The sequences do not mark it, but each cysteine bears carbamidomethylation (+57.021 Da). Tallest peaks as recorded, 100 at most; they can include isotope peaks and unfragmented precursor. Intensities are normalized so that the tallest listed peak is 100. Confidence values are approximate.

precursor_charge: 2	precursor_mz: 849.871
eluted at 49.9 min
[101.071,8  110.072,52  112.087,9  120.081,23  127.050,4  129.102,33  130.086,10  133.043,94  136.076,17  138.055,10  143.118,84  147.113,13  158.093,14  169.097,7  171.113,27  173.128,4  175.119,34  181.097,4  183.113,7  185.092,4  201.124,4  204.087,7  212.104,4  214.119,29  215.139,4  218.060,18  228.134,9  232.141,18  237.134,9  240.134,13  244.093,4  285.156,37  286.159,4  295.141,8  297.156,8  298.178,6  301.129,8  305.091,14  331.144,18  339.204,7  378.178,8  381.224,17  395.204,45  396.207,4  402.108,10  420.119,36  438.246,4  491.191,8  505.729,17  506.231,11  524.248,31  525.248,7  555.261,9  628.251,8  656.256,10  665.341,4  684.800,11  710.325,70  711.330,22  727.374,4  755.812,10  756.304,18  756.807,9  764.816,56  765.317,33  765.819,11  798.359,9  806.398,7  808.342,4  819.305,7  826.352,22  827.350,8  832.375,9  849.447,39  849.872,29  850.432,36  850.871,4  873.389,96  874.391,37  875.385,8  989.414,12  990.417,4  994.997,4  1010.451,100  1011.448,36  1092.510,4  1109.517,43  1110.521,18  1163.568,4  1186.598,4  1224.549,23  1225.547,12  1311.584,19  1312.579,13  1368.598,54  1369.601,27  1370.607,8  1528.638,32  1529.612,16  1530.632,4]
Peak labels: 175.119 (y1); 232.141 (y2); 395.204 (y3); 524.248 (y4); 710.325 (y5); 873.389 (y6); 1010.451 (y7); 505.729 (y7(2+)); 1109.517 (y8); 555.261 (y8(2+)); 1224.549 (y9); 1311.584 (y10); 1368.598 (y11); 684.800 (y11(2+)); 1528.638 (y12); 764.816 (y12(2+)); 171.113 (b2); 331.144 (b3); 826.352 (b8); 989.414 (b9); 158.093 (y1-17); 378.178 (y3-17); 755.812 (y12-18(2+)); 756.304 (y12-17(2+)); 808.342 (b8-18); 143.118 (a2); 798.359 (a8); 849.872 (prec(2+)); 218.060 (int. CG); 237.134 (int. VH); 301.129 (int. HY); 305.091 (int. CGS); 420.119 (int. CGSD); 110.072 (immonium H); 112.087 (immonium R-17); 133.043 (immonium C(cam)); 136.076 (immonium Y); 396.207 (y3 M+1); 506.231 (y7(2+) M+1); 525.248 (y4 M+1); 711.330 (y5 M+1); 756.807 (y12-17(2+) M+1); 765.317 (y12(2+) M+1); 765.819 (y12(2+) M+2); 827.350 (b8 M+1); 874.391 (y6 M+1); 990.417 (b9 M+1); 1011.448 (y7 M+1); 1110.521 (y8 M+1); 1225.547 (y9 M+1); 1312.579 (y10 M+1); 1369.601 (y11 M+1); 1370.607 (y11 M+2)
Shortlist:
- GICGSDVHYWEYGR: 99%
Calculated monoisotopic mass: 1697.7256 Da
Matched intensity: 75%
Neutral mass: 1697.727 Da
Order taken from the database: G1-I2

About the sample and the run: Organism(s): Homo sapiens. Sample conditions: material: liver tissue; method: LC-MS/MS, Q Exactive HF. Fragmentation type: HCD.